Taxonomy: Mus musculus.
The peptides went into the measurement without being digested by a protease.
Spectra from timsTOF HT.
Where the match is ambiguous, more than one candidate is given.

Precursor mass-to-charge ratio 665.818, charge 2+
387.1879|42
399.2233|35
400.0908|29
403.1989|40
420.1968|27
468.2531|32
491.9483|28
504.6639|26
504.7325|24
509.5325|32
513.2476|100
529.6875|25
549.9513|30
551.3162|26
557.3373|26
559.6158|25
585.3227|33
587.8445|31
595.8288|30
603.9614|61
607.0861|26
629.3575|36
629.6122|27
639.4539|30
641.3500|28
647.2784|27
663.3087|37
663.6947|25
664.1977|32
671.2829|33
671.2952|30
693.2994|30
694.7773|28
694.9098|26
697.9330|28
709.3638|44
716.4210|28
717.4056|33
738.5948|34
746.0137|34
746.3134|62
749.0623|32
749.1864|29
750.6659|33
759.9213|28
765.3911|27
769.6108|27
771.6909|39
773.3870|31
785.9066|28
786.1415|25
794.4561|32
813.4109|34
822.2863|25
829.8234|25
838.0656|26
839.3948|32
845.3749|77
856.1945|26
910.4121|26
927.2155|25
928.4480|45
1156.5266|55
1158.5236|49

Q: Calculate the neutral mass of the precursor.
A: It is 1329.621 Da, since (m/z − 1.00728) × 2 gives that value.

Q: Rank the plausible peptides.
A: SVAEVVNNDPMVG
Confidence: 99%

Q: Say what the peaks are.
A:
y4 403.1989
y7 746.3134
y8 845.3749
b4 387.1879
b6 585.3227
b8 813.4109
b9 928.4480
b11 1156.5266
b5-H2O 468.2531
b9-H2O 910.4121
int VAEV 399.2233

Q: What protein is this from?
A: Glycogen phosphorylase, liver form (Pygl, Q9ET01), residues 626 to 638.

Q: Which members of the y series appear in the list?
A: y4, y7 and y8.